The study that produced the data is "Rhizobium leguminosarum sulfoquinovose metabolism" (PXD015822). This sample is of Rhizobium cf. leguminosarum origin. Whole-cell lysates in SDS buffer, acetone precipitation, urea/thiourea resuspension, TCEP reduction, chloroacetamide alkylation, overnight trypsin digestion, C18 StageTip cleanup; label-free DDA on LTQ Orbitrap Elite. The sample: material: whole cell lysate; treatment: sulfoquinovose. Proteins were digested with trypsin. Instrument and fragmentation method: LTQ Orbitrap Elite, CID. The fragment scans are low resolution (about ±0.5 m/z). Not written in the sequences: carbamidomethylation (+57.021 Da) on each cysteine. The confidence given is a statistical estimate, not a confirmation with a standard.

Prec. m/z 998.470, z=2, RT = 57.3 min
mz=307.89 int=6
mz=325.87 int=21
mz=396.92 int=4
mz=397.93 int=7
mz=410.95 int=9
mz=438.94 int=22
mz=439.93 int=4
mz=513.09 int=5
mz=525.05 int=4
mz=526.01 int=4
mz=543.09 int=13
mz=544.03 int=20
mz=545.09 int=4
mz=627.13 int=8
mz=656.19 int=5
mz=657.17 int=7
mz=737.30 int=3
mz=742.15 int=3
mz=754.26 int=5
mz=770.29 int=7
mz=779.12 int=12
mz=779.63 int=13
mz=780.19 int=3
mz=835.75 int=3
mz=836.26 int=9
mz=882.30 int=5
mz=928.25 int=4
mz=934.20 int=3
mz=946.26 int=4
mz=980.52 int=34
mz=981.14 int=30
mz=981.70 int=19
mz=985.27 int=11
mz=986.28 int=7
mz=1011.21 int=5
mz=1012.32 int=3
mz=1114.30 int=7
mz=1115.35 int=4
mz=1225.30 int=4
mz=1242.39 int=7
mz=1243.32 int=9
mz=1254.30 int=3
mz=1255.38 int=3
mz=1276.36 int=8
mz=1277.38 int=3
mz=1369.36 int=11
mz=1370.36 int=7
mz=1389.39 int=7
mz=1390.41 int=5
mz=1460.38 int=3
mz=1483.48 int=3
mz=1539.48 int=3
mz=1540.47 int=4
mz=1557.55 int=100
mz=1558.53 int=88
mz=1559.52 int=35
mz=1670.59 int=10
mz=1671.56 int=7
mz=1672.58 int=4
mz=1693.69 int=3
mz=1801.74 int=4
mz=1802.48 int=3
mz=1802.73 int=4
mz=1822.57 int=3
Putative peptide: GHMIPAFQEGGEDNPLGAR
Confidence: 0.99
Mods: none; Elemental formula: C85H130N26O28S; Backbone bonds with an ion: 13 of 18
Peaks accounted for: 513.09 [y5]; 627.13 [y6]; 742.15 [y7]; 928.25 [y9]; 985.27 [y10]; 1114.30 [y11]; 1242.39 [y12]; 1389.39 [y13]; 1460.38 [y14]; 1557.55 [y15]; 779.63 [y15++]; 1670.59 [y16]; 836.26 [y16++]; 1801.74 [y17]; 325.87 [b3]; 438.94 [b4]; 754.26 [b7]; 882.30 [b8]; 1011.21 [b9]; 1254.30 [b12]; 1369.36 [b13]; 1483.48 [b14]; 1693.69 [b16]; 1225.30 [y12-NH3]; 1539.48 [y15-H2O]; 1540.47 [y15-NH3]; 307.89 [b3-H2O]; 410.95 [a4]; 439.93 [b4 M+1]; 986.28 [y10 M+1]; 1012.32 [b9 M+1]; 1115.35 [y11 M+1]; 1255.38 [b12 M+1]; 1370.36 [b13 M+1]; 1390.41 [y13 M+1]; 1558.53 [y15 M+1]; 1671.56 [y16 M+1]